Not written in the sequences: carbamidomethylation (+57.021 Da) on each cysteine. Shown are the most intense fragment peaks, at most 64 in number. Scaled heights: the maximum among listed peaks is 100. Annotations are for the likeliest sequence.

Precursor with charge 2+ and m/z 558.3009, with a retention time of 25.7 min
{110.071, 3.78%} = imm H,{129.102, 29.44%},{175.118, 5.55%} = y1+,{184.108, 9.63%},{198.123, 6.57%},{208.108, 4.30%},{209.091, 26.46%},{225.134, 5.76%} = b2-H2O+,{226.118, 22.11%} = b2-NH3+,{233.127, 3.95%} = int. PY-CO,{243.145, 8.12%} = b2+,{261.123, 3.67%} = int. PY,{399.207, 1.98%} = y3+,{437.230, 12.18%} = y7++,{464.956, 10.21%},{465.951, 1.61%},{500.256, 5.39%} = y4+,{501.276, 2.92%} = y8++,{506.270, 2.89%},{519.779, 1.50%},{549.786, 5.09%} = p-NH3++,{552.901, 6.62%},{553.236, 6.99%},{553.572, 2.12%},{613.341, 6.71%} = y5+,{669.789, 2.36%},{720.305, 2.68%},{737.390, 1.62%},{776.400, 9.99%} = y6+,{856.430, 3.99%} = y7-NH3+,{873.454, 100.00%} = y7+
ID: NKPYLTSHR
Match confidence: almost certain, 99%
Modifications: none
Monoisotopic mass: 1114.5883 Da
Precursor error: -1.0 ppm
Intensity explained: 64%
Backbone bonds with an ion: 7 of 8
Protein's organism: Homo sapiens

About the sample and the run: The sample is from Homo sapiens. Fragmentation used: HCD.